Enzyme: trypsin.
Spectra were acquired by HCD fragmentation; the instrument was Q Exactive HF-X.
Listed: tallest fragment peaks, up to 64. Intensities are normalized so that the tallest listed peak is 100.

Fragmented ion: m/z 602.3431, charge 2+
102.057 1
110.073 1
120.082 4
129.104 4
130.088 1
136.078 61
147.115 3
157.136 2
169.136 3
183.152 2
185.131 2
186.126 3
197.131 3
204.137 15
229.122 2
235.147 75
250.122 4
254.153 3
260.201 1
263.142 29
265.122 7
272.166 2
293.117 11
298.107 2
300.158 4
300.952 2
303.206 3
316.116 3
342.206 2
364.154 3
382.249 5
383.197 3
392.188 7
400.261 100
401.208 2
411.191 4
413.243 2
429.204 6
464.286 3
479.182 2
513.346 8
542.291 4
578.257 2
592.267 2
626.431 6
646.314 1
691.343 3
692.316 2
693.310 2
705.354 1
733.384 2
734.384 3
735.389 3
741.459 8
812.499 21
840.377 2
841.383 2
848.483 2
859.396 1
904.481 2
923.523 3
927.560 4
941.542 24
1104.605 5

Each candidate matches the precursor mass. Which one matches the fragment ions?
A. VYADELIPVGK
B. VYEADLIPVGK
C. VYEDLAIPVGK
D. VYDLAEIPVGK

Selected: B, VYEADLIPVGK. b and y ions that find a matching peak: 11 for A, 14 for B, 11 for C and 9 for D.

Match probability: 99%
Identified fragments:
ion	m/z
Imm-E	102.057
y(1)-H2O	129.104
y(1)-NH3	130.088
Imm-Y	136.078
y(1)	147.115
int(PV-CO)	169.136
y(2)-H2O	186.126
int(PV)	197.131
y(2)	204.137
int(DL)	229.122
a(2)	235.147
int(PVG)	254.153
b(2)	263.142
int(YE-CO)	265.122
int(YE)	293.117
int(EAD-H2O)	298.107
int(ADL)	300.158
y(3)	303.206
int(EAD)	316.116
int(DLI)	342.206
int(YEA)	364.154
y(4)-H2O	382.249
b(3)	392.188
y(4)	400.261
int(ADLI)	413.243
int(EADL)	429.204
int(YEAD)	479.182
y(5)	513.346
b(5)	578.257
y(6)	626.431
b(6)	691.343
y(7)	741.459
y(8)	812.499
y(9)-H2O	923.523
y(9)	941.542
y(10)	1104.605